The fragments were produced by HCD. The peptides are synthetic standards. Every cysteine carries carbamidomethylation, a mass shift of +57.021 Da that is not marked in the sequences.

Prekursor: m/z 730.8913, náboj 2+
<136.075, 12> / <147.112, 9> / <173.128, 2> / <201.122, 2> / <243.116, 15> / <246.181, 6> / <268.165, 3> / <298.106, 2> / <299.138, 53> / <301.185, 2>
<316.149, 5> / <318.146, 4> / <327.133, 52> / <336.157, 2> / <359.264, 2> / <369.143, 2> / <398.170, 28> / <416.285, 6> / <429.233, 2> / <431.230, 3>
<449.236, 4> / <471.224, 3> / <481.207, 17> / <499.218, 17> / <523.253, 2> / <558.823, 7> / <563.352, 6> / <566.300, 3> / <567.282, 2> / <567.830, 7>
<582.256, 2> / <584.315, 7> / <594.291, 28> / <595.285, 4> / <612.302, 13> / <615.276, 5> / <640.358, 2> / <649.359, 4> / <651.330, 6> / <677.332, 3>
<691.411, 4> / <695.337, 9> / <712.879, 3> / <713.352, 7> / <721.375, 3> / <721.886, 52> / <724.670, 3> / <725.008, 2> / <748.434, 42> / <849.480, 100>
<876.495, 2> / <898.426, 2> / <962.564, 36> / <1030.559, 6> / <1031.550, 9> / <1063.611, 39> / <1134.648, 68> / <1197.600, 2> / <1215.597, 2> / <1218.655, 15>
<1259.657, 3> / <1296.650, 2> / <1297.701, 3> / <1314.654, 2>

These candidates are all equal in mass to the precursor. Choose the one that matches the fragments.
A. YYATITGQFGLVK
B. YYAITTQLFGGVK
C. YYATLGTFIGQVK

A, namely YYATITGQFGLVK. Totals of matched b and y ions: 21 for A, 15 for B and 16 for C.

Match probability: 99%
Marked peaks: 147.112 [y1]; 246.181 [y2]; 359.264 [y3]; 416.285 [y4]; 563.352 [y5]; 691.411 [y6]; 748.434 [y7]; 849.480 [y8]; 962.564 [y9]; 1063.611 [y10]; 1134.648 [y11]; 567.830 [y11++]; 1297.701 [y12]; 649.359 [y12++]; 327.133 [b2]; 398.170 [b3]; 499.218 [b4]; 612.302 [b5]; 713.352 [b6]; 898.426 [b8]; 1215.597 [b11]; 558.823 [y11-H2O++]; 640.358 [y12-H2O++]; 481.207 [b4-H2O]; 594.291 [b5-H2O]; 695.337 [b6-H2O]; 1197.600 [b11-H2O]; 1296.650 [b12-H2O]; 299.138 [a2]; 471.224 [a4]; 721.886 [parent-H2O++]; 318.146 [YAT-H2O internal]; 336.157 [YAT internal]; 449.236 [YATI internal]; 136.075 [imm. Y]